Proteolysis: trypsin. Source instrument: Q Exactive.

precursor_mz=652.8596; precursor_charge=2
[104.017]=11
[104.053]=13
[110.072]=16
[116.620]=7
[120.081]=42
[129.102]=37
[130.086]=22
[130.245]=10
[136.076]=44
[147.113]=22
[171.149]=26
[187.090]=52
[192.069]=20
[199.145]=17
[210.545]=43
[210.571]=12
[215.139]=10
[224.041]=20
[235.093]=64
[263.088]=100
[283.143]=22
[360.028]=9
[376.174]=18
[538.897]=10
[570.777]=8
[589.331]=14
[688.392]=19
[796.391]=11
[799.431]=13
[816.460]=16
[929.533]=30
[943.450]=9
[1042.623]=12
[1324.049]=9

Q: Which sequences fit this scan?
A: MMILQVNQLSK (confidence 99%)

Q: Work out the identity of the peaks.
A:
- 104.053: M immonium
- 129.102: y_1-H2O+
- 130.086: y_1-NH3+
- 147.113: y_1+
- 235.093: a_2+
- 263.088: b_2+
- 376.174: b_3+
- 589.331: y_5+
- 688.392: y_6+
- 799.431: y_7-NH3+
- 816.460: y_7+
- 929.533: y_8+
- 1042.623: y_9+

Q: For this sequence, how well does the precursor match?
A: Calculation gives m/z 652.8569, hence an error of +4.2 ppm.

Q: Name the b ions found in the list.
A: b2 and b3.